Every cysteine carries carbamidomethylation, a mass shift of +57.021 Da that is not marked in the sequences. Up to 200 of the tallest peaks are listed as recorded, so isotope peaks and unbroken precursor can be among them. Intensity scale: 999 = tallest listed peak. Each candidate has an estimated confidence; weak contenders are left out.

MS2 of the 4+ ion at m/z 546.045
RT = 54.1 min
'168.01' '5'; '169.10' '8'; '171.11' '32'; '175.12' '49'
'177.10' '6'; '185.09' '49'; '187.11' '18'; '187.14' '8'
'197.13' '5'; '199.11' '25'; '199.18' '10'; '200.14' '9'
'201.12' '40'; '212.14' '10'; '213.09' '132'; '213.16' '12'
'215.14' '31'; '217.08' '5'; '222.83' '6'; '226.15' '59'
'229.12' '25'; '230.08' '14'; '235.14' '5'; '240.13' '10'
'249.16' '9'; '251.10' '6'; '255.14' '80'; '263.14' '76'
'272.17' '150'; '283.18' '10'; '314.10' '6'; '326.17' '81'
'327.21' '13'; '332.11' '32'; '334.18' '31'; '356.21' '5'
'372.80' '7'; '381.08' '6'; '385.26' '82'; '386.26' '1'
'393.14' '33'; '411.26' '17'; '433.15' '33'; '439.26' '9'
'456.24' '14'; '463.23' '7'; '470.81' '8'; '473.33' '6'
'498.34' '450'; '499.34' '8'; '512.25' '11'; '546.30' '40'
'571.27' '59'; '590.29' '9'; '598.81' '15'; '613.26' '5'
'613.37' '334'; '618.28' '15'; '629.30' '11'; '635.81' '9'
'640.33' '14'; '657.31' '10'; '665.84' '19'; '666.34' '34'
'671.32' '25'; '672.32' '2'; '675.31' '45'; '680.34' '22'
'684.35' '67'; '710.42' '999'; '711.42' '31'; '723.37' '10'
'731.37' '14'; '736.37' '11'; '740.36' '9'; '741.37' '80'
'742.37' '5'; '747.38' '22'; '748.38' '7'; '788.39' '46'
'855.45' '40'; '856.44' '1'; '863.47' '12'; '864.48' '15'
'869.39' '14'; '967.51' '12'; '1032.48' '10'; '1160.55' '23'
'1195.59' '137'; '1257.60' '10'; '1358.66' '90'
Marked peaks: 175.12 is y1 +R; 272.17 is y2 +P; 385.26 is y3 +I; 498.34 is y4 +L; 613.37 is y5 +D; 710.42 is y6 +P; 863.47 is y15(2+); 199.11 is b2 +TP; 327.21 is b3 +K; 456.24 is b4 +E; 571.27 is b5 +D; 684.35 is b6 +L; 741.37 is b7 +G; 1195.59 is b11; 1358.66 is b12 +Y; 736.37 is b13(2+) +I; 255.14 is y2-NH3; 666.34 is b6-H2O; 723.37 is b7-H2O; 671.32 is b12-NH3(2+); 171.11 is a2; 185.09 is PD-CO internal; 201.12 is DL-CO internal; 213.09 is PD internal; 226.15 is PK internal; 229.12 is DL internal; 230.08 is ND internal; 283.18 is GPK internal; 326.17 is IPD internal; 393.14 is NDY internal; 618.28 is PKNDY internal; 640.33 is PKEDLG internal; 731.37 is PKNDYI internal; 386.26 is y3 M+1; 499.34 is y4 M+1; 711.42 is y6 M+1; 742.37 is b7 M+1
Putative peptide: TPKEDLGPKNDYIPDLIPR 0.99
Monoisotopic mass: 2180.1477 Da
Explained intensity: 80%
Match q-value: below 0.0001
Protein: Mannose-6-phosphate isomerase (SMACR_09165, A0A8S8ZWY9)
Organism: Sordaria macrospora
Residues whose order the peaks leave open: T1-P2, P8-D11

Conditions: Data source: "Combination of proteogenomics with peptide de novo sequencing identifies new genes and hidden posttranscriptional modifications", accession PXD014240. Organism(s): Sordaria macrospora. The sample: strain: R19027 (wild type); genotype: wild type; genome: PRJNA391581; material: mycelium; time: 7 days; medium: BMM liquid medium; method: trypsin digestion, pH 8. The sample was digested using trypsin.